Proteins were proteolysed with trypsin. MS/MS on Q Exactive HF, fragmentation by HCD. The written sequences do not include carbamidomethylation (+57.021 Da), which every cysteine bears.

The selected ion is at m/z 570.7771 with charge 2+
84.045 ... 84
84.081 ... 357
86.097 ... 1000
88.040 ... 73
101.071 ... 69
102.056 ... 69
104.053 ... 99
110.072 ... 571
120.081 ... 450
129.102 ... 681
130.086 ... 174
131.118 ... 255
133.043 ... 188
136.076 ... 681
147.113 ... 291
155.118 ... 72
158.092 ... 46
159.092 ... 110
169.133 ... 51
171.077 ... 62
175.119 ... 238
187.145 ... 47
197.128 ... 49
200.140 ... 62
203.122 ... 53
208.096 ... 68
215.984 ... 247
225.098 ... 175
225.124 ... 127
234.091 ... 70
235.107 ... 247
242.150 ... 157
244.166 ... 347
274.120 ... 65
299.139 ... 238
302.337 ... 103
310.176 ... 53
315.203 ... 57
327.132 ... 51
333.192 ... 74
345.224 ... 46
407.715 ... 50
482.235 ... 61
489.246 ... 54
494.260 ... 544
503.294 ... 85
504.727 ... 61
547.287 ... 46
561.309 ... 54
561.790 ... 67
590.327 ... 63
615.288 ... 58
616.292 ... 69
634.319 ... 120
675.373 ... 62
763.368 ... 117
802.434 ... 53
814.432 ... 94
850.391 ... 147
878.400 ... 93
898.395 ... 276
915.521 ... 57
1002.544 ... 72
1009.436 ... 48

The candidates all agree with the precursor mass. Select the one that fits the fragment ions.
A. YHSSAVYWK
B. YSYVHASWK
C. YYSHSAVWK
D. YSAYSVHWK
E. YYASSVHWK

YYSHSAVWK, labeled C.

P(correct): 90%
Assignments: Imm-K-NH3 84.081, Imm-H 110.072, y1-H2O 129.102, y1-NH3 130.086, Imm-Y 136.076, y1 147.113, Imm-W 159.092, a2 299.139, b2 327.132, y2 333.192, y7 2+ 407.715, y8 2+ 489.246, y4 503.294, y5 590.327, y7 814.432